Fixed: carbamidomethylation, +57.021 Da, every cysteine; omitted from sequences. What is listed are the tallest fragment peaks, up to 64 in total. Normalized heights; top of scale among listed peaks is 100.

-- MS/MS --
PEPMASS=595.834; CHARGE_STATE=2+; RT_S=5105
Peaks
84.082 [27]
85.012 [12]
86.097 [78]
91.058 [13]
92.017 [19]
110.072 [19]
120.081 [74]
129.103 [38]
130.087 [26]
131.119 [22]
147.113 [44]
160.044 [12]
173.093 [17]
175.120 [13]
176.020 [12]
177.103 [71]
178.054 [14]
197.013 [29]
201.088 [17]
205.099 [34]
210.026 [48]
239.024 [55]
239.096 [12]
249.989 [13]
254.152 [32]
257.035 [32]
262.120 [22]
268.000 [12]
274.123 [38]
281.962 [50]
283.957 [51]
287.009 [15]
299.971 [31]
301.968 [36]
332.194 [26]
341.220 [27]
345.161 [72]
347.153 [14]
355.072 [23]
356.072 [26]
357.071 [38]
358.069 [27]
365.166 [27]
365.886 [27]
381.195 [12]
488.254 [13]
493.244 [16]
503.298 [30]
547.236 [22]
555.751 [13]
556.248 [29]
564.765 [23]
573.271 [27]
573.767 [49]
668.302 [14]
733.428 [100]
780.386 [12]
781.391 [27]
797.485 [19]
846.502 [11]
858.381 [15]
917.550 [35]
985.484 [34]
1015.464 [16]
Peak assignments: y7 = 733.43, imm. L/I = 86.10, b3 = 345.16, y1 = 147.11, y1-H2O = 129.10, b2 = 274.12, y9 = 917.55, imm. K-NH3 = 84.08, y1-NH3 = 130.09, int. PLGGY = 488.25
Best candidate: LCAIPLGGYVK
Match probability: 90%
Molecular formula: C55H91N13O14S
Calculated monoisotopic mass: 1189.6529 Da
Explained intensity: 25%
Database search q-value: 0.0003
Neutral mass: 1189.653 Da
Order not fixed by the main ion series: L1-C2, P5-V10

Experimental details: The digest was prepared with trypsin. Data acquired on Q Exactive.